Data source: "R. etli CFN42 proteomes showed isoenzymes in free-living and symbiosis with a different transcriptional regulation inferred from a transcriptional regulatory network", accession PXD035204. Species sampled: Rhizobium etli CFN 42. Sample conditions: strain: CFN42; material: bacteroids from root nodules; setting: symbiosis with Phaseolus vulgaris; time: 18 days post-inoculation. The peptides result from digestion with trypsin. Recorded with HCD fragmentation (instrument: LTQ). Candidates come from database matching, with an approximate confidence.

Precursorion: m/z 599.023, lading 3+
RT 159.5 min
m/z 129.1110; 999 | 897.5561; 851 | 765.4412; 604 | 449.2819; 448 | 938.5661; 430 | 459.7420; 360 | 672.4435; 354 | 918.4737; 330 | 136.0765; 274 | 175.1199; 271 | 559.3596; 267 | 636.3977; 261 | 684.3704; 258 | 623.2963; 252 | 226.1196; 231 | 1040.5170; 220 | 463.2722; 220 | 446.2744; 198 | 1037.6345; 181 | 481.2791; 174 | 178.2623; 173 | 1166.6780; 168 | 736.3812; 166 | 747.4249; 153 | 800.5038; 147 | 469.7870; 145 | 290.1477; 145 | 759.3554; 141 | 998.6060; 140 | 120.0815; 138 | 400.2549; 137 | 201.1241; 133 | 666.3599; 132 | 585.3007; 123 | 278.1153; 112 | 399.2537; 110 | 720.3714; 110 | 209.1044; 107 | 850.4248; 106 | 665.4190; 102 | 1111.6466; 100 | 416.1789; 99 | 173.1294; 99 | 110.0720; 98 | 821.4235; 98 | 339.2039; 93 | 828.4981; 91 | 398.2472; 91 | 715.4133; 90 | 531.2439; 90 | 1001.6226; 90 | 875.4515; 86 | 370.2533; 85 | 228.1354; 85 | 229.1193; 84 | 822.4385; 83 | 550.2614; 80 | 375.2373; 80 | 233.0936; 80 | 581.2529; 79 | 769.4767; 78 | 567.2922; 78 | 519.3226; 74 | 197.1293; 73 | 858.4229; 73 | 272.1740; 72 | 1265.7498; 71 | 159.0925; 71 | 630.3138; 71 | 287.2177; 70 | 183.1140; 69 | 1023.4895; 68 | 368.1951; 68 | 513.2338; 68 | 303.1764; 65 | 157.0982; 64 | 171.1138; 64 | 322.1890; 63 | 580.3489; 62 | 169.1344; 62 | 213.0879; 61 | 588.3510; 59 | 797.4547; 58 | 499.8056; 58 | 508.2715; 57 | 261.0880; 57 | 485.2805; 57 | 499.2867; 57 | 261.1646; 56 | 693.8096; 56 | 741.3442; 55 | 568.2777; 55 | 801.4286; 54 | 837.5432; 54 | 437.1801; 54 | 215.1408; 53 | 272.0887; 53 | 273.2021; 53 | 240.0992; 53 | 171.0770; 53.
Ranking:
* QQQSLVITPQLIASIR 0.99
PTMs: none
Intensity explained: 26%
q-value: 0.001
Source protein: RNA polymerase sigma-54 factor (RHE_PD00218, Q8KLB3)
Protein positions: 11-26
Neutral mass: 1794.047 Da
Residues whose order the peaks leave open: Q1-L5, S14-I15
Labelled peaks: 175.1199 = y1, 240.0992 = b2-NH3, 339.2039 = internal PQL, 375.2373 = y3, 446.2744 = y4, 449.2819 = y8++, 499.8056 = y9++, 559.3596 = y5, 567.2922 = b5-H2O, 568.2777 = b5-NH3, 585.3007 = b5, 666.3599 = b6-H2O, 672.4435 = y6, 684.3704 = b6, 797.4547 = b7, 800.5038 = y7, 897.5561 = y8, 998.6060 = y9